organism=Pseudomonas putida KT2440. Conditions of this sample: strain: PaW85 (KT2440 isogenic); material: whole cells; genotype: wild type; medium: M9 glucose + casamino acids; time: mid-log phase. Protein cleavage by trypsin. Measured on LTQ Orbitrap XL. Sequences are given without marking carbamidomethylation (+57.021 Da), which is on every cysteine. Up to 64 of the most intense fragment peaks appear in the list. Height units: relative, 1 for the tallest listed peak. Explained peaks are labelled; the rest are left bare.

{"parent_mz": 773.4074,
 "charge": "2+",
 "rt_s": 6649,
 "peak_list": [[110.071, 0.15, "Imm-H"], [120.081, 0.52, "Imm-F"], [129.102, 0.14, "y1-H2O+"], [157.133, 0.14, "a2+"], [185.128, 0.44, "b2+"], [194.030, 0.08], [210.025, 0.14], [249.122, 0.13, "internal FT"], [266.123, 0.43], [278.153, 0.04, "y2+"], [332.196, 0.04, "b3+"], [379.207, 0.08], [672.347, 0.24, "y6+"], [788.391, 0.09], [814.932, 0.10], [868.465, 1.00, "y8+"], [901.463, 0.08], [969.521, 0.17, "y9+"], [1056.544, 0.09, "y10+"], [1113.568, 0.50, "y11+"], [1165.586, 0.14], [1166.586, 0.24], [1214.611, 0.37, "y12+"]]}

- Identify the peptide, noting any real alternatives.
  IAFTGSTPVGSHIMK
Certainty: firm, 99%

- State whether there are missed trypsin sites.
  Zero.

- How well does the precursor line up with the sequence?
  Calculated m/z 773.4083 implies an error of -1.2 ppm.